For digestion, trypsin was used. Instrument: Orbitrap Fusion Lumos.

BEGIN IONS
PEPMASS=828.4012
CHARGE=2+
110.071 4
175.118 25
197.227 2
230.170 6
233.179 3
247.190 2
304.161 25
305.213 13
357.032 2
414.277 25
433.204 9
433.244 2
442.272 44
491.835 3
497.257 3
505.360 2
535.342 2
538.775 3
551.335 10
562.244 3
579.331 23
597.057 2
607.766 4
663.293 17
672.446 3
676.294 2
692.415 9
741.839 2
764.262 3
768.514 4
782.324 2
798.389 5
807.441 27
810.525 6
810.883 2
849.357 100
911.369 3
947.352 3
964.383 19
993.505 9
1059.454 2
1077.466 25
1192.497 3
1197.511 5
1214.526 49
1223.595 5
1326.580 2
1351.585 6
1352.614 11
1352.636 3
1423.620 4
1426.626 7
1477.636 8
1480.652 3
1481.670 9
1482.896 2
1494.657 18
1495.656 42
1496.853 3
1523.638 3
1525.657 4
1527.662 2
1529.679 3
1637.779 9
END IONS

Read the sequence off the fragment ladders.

The 2+ precursor ion, m/z 828.4012, has neutral mass 1654.788 Da.

y series, C-terminal end first, starting from the mass of water plus a proton (19.018):
y1 175.118: +156.100 = R
y2 304.161: +129.043 = E
y3 433.204: +129.043 = E
y4 562.244: +129.040 = E
y5 663.293: +101.049 = T
y 849.357: +186.064 = a gap (could be W, or A + D, or E + G, in either order)
y 964.383: +115.026 = D
y 1077.466: +113.083 = L/I
y 1214.526: +137.060 = H
Mass difference, last y ion to MH+: 441.27 = H with the terminal +304.21

b series (read from the N-terminus; start 1.007, a proton):
b1 442.272: +441.265 = H with the terminal +304.21
b2 579.331: +137.059 = H
b3 692.415: +113.084 = L/I
b4 807.441: +115.026 = D
b 993.505: +186.064 = a gap (could be W, or A + D, or E + G, in either order)
b 1223.595: +230.090 = a gap (could be E + T, or M + V, in either order)
b 1352.636: +129.041 = E
b 1481.670: +129.034 = E
How far from the last b ion to MH+ minus water? 156.11 = R

Putting the steps together: [+304.2071]-HHLD[gap 186.064]TEEER. This is not a full sequence. Any L could be I.

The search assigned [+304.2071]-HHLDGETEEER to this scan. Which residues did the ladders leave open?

GE accounts for the 186.064 gap (calc. 186.064).
Calculated mass 1654.787 Da; observed 1654.788 Da.

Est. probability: 0.99
Fragment matches: y7 = 849.357, y10 = 1214.526, b1 = 442.272, b4 = 807.441, a1 = 414.277, y2 = 304.161, y9 = 1077.466, y1 = 175.118, b2 = 579.331, y8 = 964.383, y5 = 663.293, cleaved tag = 305.213, a2 = 551.335, b3 = 692.415, y3 = 433.204, b10 = 1481.670, b6 = 993.505, b8 = 1223.595, Imm-H = 110.071, y10^2 = 607.766, b9 = 1352.636, y8-NH3 = 947.352, b7-H2O^2 = 538.775, b6^2 = 497.257, y4 = 562.244, y9-H2O = 1059.454